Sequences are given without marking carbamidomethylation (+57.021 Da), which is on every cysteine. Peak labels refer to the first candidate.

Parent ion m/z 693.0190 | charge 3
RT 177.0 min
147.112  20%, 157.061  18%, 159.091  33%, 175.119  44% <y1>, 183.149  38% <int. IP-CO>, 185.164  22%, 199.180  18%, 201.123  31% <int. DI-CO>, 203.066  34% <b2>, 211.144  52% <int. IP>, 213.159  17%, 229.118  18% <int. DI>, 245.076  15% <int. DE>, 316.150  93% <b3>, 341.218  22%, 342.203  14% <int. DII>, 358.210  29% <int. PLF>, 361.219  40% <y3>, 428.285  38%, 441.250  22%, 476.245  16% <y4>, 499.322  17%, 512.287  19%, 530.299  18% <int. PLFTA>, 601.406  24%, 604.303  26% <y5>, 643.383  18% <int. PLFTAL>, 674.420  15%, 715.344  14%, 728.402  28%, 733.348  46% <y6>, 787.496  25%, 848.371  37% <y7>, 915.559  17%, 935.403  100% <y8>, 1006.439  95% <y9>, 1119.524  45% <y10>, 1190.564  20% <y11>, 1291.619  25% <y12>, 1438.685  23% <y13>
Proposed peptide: SDIIPLFTALASDEQDSVR (secure, 99%)
Mods: none | Chemical formula: C90H145N23O33 | Monoisotopic mass: 2076.0375 Da | Error: -1.1 ppm | Intensity explained: 70% | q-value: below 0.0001 | Source protein: Protein phosphatase 2 (Formerly 2A), regulatory subunit A, beta isoform (ppp2r1bb, Q642H5) | Protein positions: 203-221 | Protein's organism: Danio rerio

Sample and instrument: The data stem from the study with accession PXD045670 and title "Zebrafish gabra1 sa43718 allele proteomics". Sample from Danio rerio. Proteomics of whole brain homogenates from zebrafish larvae carrying the gabra1 sa43718 nonsense allele compared with wildtype siblings. Pools of nine brains per genotype with two biological replicates were analysed to find proteins with abnormal expression after loss of gabra1 function. Experimental condition: material: whole brain homogenate. Digest: trypsin. MS used: Q Exactive.